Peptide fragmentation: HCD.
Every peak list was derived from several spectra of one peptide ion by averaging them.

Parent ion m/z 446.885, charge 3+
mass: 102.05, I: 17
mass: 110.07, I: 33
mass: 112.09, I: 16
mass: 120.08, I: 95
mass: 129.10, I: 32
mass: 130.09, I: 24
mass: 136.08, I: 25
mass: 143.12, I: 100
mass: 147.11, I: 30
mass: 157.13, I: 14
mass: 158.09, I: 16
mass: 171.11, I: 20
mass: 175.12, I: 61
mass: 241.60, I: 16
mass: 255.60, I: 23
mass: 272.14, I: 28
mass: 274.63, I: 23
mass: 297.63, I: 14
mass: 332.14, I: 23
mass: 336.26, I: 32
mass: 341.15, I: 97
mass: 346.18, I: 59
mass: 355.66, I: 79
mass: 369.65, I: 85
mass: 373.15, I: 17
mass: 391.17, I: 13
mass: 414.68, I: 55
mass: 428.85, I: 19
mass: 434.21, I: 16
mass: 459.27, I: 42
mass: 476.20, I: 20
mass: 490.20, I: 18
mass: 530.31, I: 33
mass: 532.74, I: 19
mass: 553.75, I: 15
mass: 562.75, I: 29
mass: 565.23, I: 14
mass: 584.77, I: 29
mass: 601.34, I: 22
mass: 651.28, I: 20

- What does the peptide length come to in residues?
  13 residues.

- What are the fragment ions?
  102.05 -> E immonium | 112.09 -> R-NH3 immonium | 143.12 -> a2 | 158.09 -> y1-NH3 | 171.11 -> b2 | 175.12 -> y1 | 272.14 -> y2-NH3 | 346.18 -> y3 | 459.27 -> y4 | 530.31 -> y5 | 584.77 -> y11++ | 601.34 -> y6

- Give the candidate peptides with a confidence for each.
  1) AVTAEVEAALGNR with a potassium ion in place of a proton (+37.956 Da); the site is not settled - very strong

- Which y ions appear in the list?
  y1, y3, y4, y5, y6 and y11.

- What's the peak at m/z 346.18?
  The ion observed at m/z 346.18 is y3. It represents the last 3 residues (GNR), charge 1+.

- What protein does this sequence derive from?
  Phosphoglucosamine mutase (glmM, P31120), residues 393 to 405.